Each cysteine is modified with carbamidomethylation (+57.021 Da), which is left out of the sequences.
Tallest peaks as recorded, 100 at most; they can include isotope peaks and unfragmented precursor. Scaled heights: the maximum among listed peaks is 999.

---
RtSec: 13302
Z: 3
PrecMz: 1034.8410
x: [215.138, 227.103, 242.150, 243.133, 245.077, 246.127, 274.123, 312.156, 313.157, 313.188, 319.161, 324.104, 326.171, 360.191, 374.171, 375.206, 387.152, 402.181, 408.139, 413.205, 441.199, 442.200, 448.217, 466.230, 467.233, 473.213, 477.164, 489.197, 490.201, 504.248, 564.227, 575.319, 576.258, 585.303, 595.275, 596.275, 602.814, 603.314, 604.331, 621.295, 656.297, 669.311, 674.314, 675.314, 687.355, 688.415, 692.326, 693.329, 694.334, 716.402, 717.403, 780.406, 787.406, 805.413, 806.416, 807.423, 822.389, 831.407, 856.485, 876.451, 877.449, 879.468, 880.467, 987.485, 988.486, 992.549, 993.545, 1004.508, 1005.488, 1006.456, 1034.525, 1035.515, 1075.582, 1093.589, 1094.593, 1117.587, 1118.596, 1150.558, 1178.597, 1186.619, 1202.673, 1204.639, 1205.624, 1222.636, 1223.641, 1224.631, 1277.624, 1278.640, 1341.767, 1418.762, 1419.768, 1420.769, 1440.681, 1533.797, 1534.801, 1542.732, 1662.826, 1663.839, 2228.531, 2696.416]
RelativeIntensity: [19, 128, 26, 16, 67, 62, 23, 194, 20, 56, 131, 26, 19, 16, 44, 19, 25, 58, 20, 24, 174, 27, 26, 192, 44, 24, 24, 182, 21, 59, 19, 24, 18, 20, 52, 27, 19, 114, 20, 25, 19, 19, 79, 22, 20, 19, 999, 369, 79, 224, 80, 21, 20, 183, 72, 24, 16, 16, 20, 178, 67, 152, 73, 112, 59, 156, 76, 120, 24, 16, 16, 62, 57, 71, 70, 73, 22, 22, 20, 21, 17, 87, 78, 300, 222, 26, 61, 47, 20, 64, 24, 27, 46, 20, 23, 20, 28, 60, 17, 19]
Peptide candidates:
#1 [Acetyl]-AGGYEVIYLTEPVVEYCIQALPEFDGK [90%]
Modified residues: acetylation on the N-terminus
Molecular formula: C143H212N30O45S
Calculated monoisotopic mass: 3101.4944 Da
Mass error: +2.2 ppm
Bond coverage: 11 of 26
Protein: Putative endoplasmin-like protein (HSP90B2P, Q58FF3)
Location: 199-225
Protein's organism: Homo sapiens
Neutral mass: 3101.501 Da
Fragment assignments: y3 (319.161) | y4 (466.230) | y5 (595.275) | y6 (692.326) | y7 (805.413) | y8 (876.451) | y9 (1004.508) | y10 (1117.587) | y11 (1277.624) | y12 (1440.681) | b14 (1533.797) | b15 (1662.826) | y4-H2O (448.217) | y6-H2O (674.314) | y7-H2O (787.406) | y9-NH3 (987.485) | int. IQA (313.188) | int. EPV (326.171) | int. PEF (374.171) | int. CIQ (402.181) | int. PEFD (489.197) | y4 M+1 (467.233) | int. PEFD M+1 (490.201) | y5 M+1 (596.275) | y6-H2O M+1 (675.314) | y6 M+1 (693.329) | y6 M+2 (694.334) | y7 M+1 (806.416) | y7 M+2 (807.423) | y8 M+1 (877.449) | y9-NH3 M+1 (988.486) | y10 M+1 (1118.596) | b14 M+1 (1534.801)

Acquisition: This sample is of Homo sapiens origin. Conditions of this sample: material: colon mucosa biopsy; clinical group: rheumatoid arthritis, gastrointestinal healthy; method: label-free LC-MS/MS, Q Exactive Plus, positive DDA. Fragmented using HCD.